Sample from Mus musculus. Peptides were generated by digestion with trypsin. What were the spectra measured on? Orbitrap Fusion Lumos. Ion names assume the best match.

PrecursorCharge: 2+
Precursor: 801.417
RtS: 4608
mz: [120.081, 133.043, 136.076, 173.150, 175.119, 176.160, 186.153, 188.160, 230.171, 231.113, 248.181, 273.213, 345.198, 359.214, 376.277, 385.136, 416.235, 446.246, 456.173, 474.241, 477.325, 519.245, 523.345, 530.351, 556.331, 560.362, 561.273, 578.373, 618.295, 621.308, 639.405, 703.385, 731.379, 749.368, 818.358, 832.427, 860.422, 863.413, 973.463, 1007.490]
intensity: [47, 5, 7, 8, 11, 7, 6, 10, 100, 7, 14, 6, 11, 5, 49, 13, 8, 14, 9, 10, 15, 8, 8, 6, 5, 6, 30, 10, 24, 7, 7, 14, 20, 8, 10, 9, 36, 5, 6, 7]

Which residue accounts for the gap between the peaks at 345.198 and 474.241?
Measured gap 129.043 versus residue mass 129.043: a match to glutamate (E).

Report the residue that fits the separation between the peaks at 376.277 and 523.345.
The peaks are 147.068 apart, matching phenylalanine (F) with residue mass 147.068.

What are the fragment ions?
230.171 [tag ion], 376.277 [y1], 120.081 [Imm-F], 446.246 [a2], 345.198 [b1], 474.241 [b2], 523.345 [y2], 749.368 [b4], 621.308 [b3], 863.413 [b5]

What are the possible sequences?
(+229.16)-DEFQNSEFK(+229.16)
Estimated probability: 0.99
Runners-up: nothing close

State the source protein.
Interferon-induced protein with tetratricopeptide repeats 2 (Ifit2, Q64112), residues 42 to 50.

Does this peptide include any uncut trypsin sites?
The peptide contains none.

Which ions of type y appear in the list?
y1 and y2.

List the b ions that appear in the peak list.
b1, b2, b3, b4 and b5.